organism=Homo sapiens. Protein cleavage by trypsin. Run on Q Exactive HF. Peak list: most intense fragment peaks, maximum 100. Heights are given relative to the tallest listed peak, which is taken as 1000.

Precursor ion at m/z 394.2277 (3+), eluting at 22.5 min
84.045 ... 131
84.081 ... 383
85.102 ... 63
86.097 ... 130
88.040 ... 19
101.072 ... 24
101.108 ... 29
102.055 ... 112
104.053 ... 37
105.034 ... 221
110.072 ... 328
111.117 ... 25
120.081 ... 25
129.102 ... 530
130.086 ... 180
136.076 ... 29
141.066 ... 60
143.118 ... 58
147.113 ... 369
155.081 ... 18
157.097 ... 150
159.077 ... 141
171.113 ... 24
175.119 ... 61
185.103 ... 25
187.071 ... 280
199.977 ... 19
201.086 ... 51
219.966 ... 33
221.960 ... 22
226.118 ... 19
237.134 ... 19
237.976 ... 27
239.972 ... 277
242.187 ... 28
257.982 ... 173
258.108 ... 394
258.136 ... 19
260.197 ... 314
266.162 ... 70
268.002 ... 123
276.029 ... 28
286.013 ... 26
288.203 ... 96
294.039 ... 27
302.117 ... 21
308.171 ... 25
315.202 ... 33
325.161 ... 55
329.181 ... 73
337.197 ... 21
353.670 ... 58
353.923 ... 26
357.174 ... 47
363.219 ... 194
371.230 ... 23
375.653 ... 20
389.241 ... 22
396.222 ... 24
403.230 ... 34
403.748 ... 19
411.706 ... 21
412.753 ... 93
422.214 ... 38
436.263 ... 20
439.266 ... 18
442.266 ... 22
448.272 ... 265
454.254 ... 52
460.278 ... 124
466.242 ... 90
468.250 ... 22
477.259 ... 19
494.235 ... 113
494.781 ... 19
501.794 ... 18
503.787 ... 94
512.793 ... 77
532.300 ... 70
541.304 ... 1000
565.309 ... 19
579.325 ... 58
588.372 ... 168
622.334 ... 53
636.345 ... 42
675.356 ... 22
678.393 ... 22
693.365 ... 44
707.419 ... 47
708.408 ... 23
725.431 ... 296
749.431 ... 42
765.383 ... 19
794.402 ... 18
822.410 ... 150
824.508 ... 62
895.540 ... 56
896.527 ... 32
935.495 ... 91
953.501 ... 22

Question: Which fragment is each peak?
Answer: 147.11 [y1]; 260.20 [y2]; 389.24 [y3]; 460.28 [y4]; 588.37 [y5]; 725.43 [y6]; 363.22 [y6^2+]; 412.75 [y7^2+]; 895.54 [y8]; 448.27 [y8^2+]; 512.79 [y9^2+]; 541.30 [y10^2+]; 157.10 [b2]; 357.17 [b4]; 130.09 [y1-17]; 242.19 [y2-18]; 371.23 [y3-18]; 442.27 [y4-18]; 707.42 [y6-18]; 708.41 [y6-17]; 403.75 [y7-18^2+]; 439.27 [y8-18^2+]; 503.79 [y9-18^2+]; 532.30 [y10-18^2+]; 129.10 [a2]; 329.18 [a4]; 143.12 [internal AV-28]; 159.08 [internal GE-28]; 171.11 [internal AV]; 187.07 [internal GE]; 201.09 [internal EA]; 237.13 [internal VH]; 258.11 [internal GEA]; 266.16 [internal HK]; 308.17 [internal AVH]; 337.20 [internal HKA]; 436.26 [internal AVHK]; 466.24 [internal HKAE]; 84.05 [imm. E-18]; 84.08 [imm. K-17]; 86.10 [imm. L/I]; 101.11 [imm. K]; 102.06 [imm. E]; 110.07 [imm. H]

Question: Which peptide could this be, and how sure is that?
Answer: VGEAVHKAELK, probability 0.99